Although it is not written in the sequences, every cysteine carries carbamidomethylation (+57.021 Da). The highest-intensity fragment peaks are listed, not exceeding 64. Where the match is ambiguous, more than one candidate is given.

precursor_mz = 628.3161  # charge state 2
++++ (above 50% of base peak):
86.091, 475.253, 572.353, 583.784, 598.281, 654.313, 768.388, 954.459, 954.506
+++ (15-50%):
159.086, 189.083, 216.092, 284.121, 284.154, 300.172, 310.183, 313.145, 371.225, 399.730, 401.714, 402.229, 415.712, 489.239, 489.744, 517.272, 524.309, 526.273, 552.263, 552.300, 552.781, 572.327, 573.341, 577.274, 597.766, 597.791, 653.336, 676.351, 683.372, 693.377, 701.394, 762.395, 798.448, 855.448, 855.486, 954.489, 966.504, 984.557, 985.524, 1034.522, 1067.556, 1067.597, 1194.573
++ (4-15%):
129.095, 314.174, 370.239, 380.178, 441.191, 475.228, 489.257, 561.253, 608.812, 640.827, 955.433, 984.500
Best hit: TSIWDETLYK
Confidence: fairly confident
PTMs: none
Formula: C58H86N12O19
Precursor error: +3.5 ppm
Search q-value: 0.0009
Ions assigned: 524.309 y4 | 768.388 y6 | 954.459 y7 | 1067.556 y8 | 189.083 b2

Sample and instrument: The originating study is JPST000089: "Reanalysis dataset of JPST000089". The analysed material came from Homo sapiens. Sample conditions: strain: TIG-120; material: dermal fibroblast cells. Enzyme: trypsin. The instrument was TripleTOF 5600.